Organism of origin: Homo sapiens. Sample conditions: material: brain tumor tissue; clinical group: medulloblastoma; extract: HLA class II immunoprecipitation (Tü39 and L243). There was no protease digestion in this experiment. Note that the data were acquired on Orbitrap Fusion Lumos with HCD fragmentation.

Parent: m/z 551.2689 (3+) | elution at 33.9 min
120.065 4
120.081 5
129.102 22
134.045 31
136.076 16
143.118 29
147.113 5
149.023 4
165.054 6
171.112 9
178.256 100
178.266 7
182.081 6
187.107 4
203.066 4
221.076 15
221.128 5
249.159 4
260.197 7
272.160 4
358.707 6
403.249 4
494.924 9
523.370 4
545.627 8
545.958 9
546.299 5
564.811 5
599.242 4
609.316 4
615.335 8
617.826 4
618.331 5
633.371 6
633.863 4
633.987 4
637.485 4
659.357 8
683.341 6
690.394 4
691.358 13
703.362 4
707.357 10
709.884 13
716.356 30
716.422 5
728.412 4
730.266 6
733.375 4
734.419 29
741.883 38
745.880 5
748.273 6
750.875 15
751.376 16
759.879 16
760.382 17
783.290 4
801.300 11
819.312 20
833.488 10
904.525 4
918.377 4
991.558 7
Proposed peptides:
1. YLRVTTVASHTSDSD: very high, 99%
Modifications: none | Bonds covered: 9 of 14 | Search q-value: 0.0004 | Protein match: Clusterin (CLU, P10909) | Position in protein: 383-397 | Protein's organism: Homo sapiens
Labelled peaks: {"y(1)": 134.045, "immonium Y": 136.076, "VA-CO internal": 143.118, "VA internal": 171.112, "y(2)-H2O": 203.066, "y(2)": 221.076, "a(2)": 249.159, "TVA internal": 272.160, "b(6)-H2O++": 358.707, "b(10)++": 564.811, "b(11)++": 615.335, "b(5)": 633.371, "b(13)-H2O++": 707.357, "y(7)-H2O": 730.266, "b(6)": 734.419, "y(7)": 748.273, "b(14)-H2O++": 750.875, "b(14)-H2O++ M+1": 751.376, "b(14)++": 759.879, "b(14)++ M+1": 760.382, "y(8)-H2O": 801.300, "y(8)": 819.312, "b(7)": 833.488, "b(8)": 904.525, "y(9)": 918.377, "b(9)": 991.558}